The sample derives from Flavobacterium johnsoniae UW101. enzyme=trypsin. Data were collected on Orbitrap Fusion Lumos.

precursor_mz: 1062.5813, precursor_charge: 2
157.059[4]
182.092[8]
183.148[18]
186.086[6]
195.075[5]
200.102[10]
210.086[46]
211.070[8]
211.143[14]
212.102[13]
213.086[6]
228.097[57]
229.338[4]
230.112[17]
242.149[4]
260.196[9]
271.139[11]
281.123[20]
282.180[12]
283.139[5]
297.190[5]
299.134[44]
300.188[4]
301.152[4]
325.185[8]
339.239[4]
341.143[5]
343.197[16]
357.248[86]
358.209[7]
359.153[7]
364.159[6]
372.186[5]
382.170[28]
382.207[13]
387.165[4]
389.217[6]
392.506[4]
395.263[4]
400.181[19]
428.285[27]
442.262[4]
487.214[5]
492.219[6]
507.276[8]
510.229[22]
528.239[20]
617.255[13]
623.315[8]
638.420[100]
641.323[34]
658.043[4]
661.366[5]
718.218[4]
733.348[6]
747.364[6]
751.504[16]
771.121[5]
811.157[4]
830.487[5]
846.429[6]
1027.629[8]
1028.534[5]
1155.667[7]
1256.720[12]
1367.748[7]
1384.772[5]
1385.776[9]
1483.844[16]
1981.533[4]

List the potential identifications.
[Acetyl]-NAATQIVQTEQFLPLAPLK - good, 90%

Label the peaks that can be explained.
b1 157.059, int LP-CO 183.148, a2 200.102, b2-H2O 210.086, b2-NH3 211.070, int LP 211.143, int TQ-H2O 212.102, b2 228.097, int TQ 230.112, int QI 242.149, y2 260.196, a3 271.139, b3-H2O 281.123, int PLA 282.180, int ATQ-H2O 283.139, b3 299.134, int ATQ 301.152, int TQI-H2O 325.185, y3-H2O 339.239, int QTE-H2O 341.143, int TQI 343.197, y3 357.248, int FLP 358.209, int QTE 359.153, a4 372.186, b4-H2O 382.170, int QFL 389.217, int LPLA 395.263, b4 400.181, y4 428.285, int TQIV 442.262, int QTEQ 487.214, b5-H2O 510.229, b5 528.239, b6-H2O 623.315, y6 638.420, b6 641.323, y7 751.504, y10 1155.667, y11 1256.720, y12-NH3 1367.748, y12 1384.772, y13 1483.844

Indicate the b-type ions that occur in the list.
b1, b2, b3, b4, b5 and b6.

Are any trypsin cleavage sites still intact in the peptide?
Count: 0.

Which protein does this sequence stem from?
ATP synthase gamma chain (atpG, A5FL19), residues 175 to 193.